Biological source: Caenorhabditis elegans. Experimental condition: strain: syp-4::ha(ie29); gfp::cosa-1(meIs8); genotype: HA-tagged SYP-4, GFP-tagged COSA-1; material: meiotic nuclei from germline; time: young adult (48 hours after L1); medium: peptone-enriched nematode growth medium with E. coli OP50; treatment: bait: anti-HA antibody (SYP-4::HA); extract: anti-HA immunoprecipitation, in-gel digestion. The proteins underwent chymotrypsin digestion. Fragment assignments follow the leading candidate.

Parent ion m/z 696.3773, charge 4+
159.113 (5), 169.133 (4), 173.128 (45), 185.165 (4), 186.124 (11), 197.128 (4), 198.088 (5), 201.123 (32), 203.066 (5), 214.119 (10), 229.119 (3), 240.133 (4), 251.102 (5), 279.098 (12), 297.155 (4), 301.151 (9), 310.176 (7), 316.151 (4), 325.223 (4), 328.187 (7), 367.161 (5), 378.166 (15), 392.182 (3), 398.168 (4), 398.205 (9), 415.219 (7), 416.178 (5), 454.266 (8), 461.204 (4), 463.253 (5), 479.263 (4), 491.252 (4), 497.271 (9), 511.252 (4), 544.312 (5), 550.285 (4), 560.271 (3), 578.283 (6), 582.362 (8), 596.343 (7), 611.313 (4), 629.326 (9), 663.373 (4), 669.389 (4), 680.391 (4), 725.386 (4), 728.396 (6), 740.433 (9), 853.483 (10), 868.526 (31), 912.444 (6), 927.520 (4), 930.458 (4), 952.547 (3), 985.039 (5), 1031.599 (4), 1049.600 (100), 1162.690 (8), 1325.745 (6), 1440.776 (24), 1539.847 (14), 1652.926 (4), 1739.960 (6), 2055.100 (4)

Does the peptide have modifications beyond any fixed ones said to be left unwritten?
No, there is none to report.

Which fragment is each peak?
169.13 = internal PV-CO | 173.13 = a2 | 186.12 = internal VN-CO | 197.13 = internal PV | 201.12 = b2 | 203.07 = internal SD | 214.12 = internal VN | 229.12 = internal DI | 251.10 = internal DY-CO | 279.10 = internal DY | 301.15 = internal SVN | 310.18 = y2 | 316.15 = internal SDI | 325.22 = internal PVK | 328.19 = internal LVD | 378.17 = internal VDY | 392.18 = internal DYI | 398.21 = b4-H2O | 415.22 = internal VSDI | 416.18 = internal NVSD | 454.27 = internal PVKE | 491.25 = internal LVDY | 497.27 = b5-H2O | 582.36 = internal PVKEK | 596.34 = y5 | 611.31 = b6-H2O | 629.33 = b6 | 663.37 = y11++ | 725.39 = y6 | 728.40 = b7 | 853.48 = y7 | 912.44 = b9-H2O | 930.46 = b9 | 952.55 = y8 | 1031.60 = y9-H2O | 1049.60 = y9 | 1162.69 = y10 | 1325.75 = y11 | 1440.78 = y12 | 1539.85 = y13 | 1652.93 = y14 | 1739.96 = y15 | 2055.10 = y18

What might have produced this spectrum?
{"SLQSVNVSDISLVDYIPVKEKSAKY": 0.99}